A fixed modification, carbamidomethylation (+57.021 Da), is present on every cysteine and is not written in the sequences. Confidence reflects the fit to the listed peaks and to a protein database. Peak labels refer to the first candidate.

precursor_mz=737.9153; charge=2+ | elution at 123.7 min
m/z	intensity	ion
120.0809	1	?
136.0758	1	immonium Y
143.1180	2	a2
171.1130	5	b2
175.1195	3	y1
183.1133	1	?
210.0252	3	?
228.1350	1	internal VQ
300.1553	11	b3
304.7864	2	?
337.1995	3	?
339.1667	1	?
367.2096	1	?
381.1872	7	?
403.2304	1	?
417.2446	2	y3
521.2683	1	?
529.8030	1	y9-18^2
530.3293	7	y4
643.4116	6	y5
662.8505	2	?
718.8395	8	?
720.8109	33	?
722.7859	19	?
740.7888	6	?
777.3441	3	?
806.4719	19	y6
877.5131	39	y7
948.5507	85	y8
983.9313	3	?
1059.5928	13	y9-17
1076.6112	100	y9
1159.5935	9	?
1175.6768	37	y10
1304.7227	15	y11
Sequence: VAEVQAAYLLLER
ID confidence: 99%
PTMs: none | Elemental formula: C67H111N17O20 | Mass error: -2.1 ppm | Share of listed intensity explained: 77% | Cleavages seen: 10 of 12 | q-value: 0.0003 | From protein: 1-alkyl-2-acetylglycerophosphocholine esterase (CHLRE_12g505400v5, A0A2K3D2Z9) | Observed mass: 1473.816 Da | Residues whose order the peaks leave open: V1-A2, L11-E12

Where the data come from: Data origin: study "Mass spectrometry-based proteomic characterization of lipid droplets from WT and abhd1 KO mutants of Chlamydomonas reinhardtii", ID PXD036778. This one is from Chlamydomonas reinhardtii. Lipid droplets isolated by sucrose gradient flotation from French-press lysed N-starved cells, detergent and salt washed, trypsin digested, nanoLC-MS/MS on Q Exactive HF, label-free. Experimental condition: material: isolated lipid droplets; treatment: nitrogen starvation; genotype: abhd1-1 knockout. Digest: trypsin. The data come from Q Exactive HF.